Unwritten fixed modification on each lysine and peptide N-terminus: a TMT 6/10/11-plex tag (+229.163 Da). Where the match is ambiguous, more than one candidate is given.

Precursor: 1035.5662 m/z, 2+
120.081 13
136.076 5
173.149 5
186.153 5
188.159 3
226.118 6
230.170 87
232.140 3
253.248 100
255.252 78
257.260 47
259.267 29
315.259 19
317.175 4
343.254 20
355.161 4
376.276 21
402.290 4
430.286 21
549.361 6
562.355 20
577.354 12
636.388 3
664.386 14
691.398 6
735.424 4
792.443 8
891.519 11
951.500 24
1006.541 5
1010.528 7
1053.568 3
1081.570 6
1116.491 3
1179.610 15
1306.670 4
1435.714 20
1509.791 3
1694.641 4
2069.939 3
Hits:
#1 ISFSATDIDVTEWK 99%
Chemical formula: C89[13C]8H150N18[15N]2O29; Monoisotopic mass: 2069.1087 Da; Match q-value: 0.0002; Protein: Cytosol aminopeptidase domain-containing protein (KIW84_040262, A0A9D4X719); Location: 71-84; Species: Pisum sativum; Residues the ladder does not order: T6-D7
Fragment matches:
376.28	y1 +K
562.36	y2 +W
691.40	y3 +E
792.44	y4 +T
891.52	y5 +V
1006.54	y6 +D
343.25	b1 +I
430.29	b2 +S
577.35	b3 +F
664.39	b4 +S
735.42	b5 +A
951.50	b7 +TD
1179.61	b9 +ID
315.26	a1
402.29	a2
549.36	a3
636.39	a4
120.08	Imm-F
230.17	whole tag

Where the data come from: Taxon: Lathyrus oleraceus subsp. oleraceus. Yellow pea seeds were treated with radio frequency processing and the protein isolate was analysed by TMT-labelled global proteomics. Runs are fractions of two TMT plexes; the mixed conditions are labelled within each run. Recorded for this sample: material: seed protein isolate. Protein digestion was performed with trypsin. Instrument | Q Exactive.